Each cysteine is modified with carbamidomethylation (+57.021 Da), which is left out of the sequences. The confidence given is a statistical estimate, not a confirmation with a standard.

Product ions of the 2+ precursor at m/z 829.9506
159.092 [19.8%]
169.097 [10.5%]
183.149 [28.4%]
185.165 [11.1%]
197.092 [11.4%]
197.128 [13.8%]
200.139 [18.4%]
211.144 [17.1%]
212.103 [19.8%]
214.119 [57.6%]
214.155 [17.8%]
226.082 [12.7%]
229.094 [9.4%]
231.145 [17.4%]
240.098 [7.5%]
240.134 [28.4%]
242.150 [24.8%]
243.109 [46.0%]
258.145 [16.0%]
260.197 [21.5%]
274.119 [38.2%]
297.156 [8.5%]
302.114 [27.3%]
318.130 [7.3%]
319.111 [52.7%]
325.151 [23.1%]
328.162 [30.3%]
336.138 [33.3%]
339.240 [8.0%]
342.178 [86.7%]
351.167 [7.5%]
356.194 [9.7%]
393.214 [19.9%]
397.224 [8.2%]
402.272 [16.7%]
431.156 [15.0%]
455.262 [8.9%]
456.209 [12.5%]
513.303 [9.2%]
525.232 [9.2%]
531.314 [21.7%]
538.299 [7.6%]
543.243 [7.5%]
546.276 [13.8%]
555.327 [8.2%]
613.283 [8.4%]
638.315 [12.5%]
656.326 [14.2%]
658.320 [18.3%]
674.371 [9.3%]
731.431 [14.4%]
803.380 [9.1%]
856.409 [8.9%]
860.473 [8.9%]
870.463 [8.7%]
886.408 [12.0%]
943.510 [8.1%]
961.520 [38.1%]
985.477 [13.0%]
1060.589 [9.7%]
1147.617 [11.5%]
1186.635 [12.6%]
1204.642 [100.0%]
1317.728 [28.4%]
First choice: VNQIGSVTESIEAAKL, 0.99
Theoretical neutral mass: 1657.8887 Da
Mass error: -1.2 ppm
Intensity explained: 44%
Bonds covered: 11 of 15
Observed mass: 1657.887 Da
Peptide ends: one end was not made by the enzyme
Ions assigned: 197.092 b2-NH3, 214.119 b2, 240.134 internal IGS-H2O, 258.145 internal IGS, 260.197 y2, 318.130 internal TES, 325.151 b3-NH3, 342.178 b3, 356.194 internal NQI, 402.272 y4, 455.262 b4, 513.303 y5-H2O, 531.314 y5, 731.431 y7, 860.473 y8, 943.510 y9-H2O, 961.520 y9, 1060.589 y10, 1147.617 y11, 1186.635 y12-H2O, 1204.642 y12, 1317.728 y13

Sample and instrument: organism=Caenorhabditis elegans. Recorded for this sample: strain: syp-4::ha(ie29); gfp::cosa-1(meIs8); genotype: HA-tagged SYP-4, GFP-tagged COSA-1; material: meiotic nuclei from germline; time: young adult (48 hours after L1); medium: peptone-enriched nematode growth medium with E. coli OP50; treatment: bait: anti-HA antibody (SYP-4::HA); extract: anti-HA immunoprecipitation, in-gel digestion. Digestion: chymotrypsin.